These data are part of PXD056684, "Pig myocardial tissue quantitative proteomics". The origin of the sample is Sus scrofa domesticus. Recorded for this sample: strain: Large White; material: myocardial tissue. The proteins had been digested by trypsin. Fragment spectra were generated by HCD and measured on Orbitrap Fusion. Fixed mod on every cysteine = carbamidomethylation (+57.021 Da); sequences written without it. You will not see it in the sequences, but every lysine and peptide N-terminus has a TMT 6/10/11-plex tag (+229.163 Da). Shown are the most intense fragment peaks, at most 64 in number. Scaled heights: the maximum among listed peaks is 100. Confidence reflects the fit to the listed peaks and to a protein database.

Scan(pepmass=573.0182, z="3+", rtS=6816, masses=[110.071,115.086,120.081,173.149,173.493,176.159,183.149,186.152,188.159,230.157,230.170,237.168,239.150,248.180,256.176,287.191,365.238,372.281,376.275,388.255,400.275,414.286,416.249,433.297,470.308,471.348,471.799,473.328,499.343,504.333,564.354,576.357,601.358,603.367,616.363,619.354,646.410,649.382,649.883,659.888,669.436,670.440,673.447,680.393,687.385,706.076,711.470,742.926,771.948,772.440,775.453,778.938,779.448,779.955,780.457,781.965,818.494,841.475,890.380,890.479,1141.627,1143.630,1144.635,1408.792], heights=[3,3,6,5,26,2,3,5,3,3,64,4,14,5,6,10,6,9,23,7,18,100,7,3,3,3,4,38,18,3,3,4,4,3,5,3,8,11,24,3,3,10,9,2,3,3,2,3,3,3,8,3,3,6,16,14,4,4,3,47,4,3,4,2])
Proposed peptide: GIVFEDVRVPK
Certainty: 0.99
Not ruled out: none in contention
Mods: only the fixed ones; Formula: C74[13C]8H135N17[15N]2O20; Calculated monoisotopic mass: 1716.0340 Da; Bond coverage: 8 of 10; Neutral mass: 1716.033 Da
Annotated peaks:
mz,ion
120.081,imm(F)
230.170,intact tag
237.168,y2^2
256.176,internal-VR
287.191,b1
372.281,a2
376.275,y1
400.275,b2
414.286,y5^2
471.348,a3
471.799,y6^2
473.328,y2
499.343,b3
646.410,b4
711.470,y4-17
775.453,b5
890.479,b6